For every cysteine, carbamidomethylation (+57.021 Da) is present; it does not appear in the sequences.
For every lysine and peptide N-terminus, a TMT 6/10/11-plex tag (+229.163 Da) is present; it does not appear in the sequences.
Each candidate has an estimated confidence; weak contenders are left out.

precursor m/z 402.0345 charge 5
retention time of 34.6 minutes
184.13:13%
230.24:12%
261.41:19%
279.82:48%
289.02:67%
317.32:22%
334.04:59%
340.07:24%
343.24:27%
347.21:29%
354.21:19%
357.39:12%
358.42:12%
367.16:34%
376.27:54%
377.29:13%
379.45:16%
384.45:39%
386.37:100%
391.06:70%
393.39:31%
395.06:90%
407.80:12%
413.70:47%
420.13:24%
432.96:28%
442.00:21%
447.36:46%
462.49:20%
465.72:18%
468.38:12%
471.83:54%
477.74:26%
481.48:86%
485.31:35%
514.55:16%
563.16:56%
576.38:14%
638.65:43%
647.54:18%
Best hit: HKGTYFTHEAK
ID confidence: 99%
Other candidates: none close
Share of listed intensity explained: 27%; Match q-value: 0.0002; Species: Homo sapiens
What each peak is:
184.13:13% <b(1)++>
230.24:12% <unknown>
261.41:19% <unknown>
279.82:48% <unknown>
289.02:67% <unknown>
317.32:22% <unknown>
334.04:59% <unknown>
340.07:24% <unknown>
343.24:27% <unknown>
347.21:29% <unknown>
354.21:19% <unknown>
357.39:12% <y(4)++>
358.42:12% <unknown>
367.16:34% <b(1)>
376.27:54% <y(1)>
377.29:13% <y(1) isotope>
379.45:16% <unknown>
384.45:39% <unknown>
386.37:100% <unknown>
391.06:70% <unknown>
393.39:31% <unknown>
395.06:90% <unknown>
407.80:12% <y(5)++>
413.70:47% <unknown>
420.13:24% <unknown>
432.96:28% <unknown>
442.00:21% <b(4)++>
447.36:46% <y(2)>
462.49:20% <unknown>
465.72:18% <unknown>
468.38:12% <unknown>
471.83:54% <unknown>
477.74:26% <unknown>
481.48:86% <y(6)++>
485.31:35% <unknown>
514.55:16% <unknown>
563.16:56% <y(7)++>
576.38:14% <y(3)>
638.65:43% <unknown>
647.54:18% <b(7)++>

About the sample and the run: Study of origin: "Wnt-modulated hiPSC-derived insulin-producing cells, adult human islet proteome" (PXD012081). Sampled organism(s): Homo sapiens. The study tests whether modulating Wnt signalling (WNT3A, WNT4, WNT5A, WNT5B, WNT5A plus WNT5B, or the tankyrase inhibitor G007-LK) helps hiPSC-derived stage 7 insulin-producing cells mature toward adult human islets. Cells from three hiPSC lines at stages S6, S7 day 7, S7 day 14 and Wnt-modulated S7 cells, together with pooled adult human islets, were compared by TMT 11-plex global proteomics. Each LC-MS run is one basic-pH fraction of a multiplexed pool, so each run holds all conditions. The digesting enzyme was trypsin. MS/MS on Orbitrap Fusion, fragmentation by CID. Fragment tolerance: 0.5 m/z.